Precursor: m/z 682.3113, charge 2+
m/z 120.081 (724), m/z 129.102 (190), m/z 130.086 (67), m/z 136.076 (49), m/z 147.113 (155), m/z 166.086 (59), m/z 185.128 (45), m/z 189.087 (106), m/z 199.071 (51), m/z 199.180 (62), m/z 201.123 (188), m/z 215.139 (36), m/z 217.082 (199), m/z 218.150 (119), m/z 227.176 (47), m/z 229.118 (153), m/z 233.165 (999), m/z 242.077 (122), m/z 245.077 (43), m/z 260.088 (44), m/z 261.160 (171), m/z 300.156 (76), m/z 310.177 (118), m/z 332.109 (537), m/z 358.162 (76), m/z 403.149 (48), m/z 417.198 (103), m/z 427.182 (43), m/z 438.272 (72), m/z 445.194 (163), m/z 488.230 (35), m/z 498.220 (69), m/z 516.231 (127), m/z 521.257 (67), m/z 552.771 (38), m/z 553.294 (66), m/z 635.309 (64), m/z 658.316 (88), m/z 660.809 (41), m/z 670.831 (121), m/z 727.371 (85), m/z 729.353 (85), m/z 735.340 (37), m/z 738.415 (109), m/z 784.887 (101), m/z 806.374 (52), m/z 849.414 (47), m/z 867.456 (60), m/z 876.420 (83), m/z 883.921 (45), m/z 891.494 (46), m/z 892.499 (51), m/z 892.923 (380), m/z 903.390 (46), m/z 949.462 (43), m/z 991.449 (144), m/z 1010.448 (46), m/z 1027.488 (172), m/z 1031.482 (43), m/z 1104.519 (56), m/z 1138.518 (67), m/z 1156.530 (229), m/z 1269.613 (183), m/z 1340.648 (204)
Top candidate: [Carbamyl]-SELDFAHTSDAK (probable, 85%)
Matched intensity: 29%
Bonds covered: 9 of 11
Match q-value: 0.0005
Neutral mass: 1362.608 Da
Annotated peaks:
120.081	immonium F
129.102	y1-H2O
201.123	y2-NH3
147.113	y1
991.449	y9
516.231	b9^2
242.077	b2-H2O
218.150	y2
658.316	y6
729.353	y7
876.420	y8
358.162	int. ELD
130.086	y1-NH3
521.257	y5
260.088	b2
552.771	y10^2

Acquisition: Origin (species): Arabidopsis thaliana. Experimental condition: material: whole seedlings; time: 11 days old. enzyme=trypsin. The measurements used Orbitrap Fusion Lumos as the mass spectrometer and HCD for fragmentation.